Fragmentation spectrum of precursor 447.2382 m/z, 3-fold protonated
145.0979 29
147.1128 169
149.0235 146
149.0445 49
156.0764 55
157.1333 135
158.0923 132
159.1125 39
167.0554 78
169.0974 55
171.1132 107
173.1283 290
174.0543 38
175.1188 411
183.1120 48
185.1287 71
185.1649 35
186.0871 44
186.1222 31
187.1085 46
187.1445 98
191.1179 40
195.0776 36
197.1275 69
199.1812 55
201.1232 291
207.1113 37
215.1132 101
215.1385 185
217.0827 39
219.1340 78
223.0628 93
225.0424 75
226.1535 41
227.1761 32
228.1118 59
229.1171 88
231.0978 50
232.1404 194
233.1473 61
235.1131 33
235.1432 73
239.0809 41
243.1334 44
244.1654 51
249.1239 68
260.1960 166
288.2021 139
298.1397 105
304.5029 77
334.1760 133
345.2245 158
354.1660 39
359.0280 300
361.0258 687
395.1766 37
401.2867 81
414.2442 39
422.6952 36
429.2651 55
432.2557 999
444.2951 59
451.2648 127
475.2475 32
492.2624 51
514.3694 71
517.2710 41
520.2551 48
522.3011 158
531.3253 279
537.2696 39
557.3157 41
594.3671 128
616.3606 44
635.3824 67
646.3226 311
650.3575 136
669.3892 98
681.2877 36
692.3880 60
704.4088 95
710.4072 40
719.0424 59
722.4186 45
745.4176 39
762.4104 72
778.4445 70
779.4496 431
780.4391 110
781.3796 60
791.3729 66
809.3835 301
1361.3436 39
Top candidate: KPAEYGYVSLGR
Confidence: 0.99
Modified residues: none | Formula: C61H94N16O18 | Theoretical neutral mass: 1338.6932 Da | Error: -0.3 ppm | Intensity explained: 31% | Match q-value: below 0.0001 | Protein's organism: Homo sapiens | Order taken from the database: K1-P2, A3-G6
Peaks accounted for: 175.1188 [y1+] | 232.1404 [y2+] | 345.2245 [y3+] | 432.2557 [y4+] | 531.3253 [y5+] | 226.1535 [b2+] | 646.3226 [b6+] | 809.3835 [b7+] | 158.0923 [y1-NH3+] | 215.1132 [y2-NH3+] | 414.2442 [y4-H2O+] | 791.3729 [b7-H2O+] | 298.1397 [internal-PAE] | 681.2877 [internal-PAEYGY]

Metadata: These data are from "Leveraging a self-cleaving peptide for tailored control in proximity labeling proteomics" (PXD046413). Taxonomy: Homo sapiens. Experimental condition: material: cells; extract: streptavidin pull-down of biotinylated proteins. enzyme=trypsin. The mass spectrometer was Q Exactive HF. Fragment m/z values are singly charged equivalents where a charge could be assigned, and as recorded otherwise.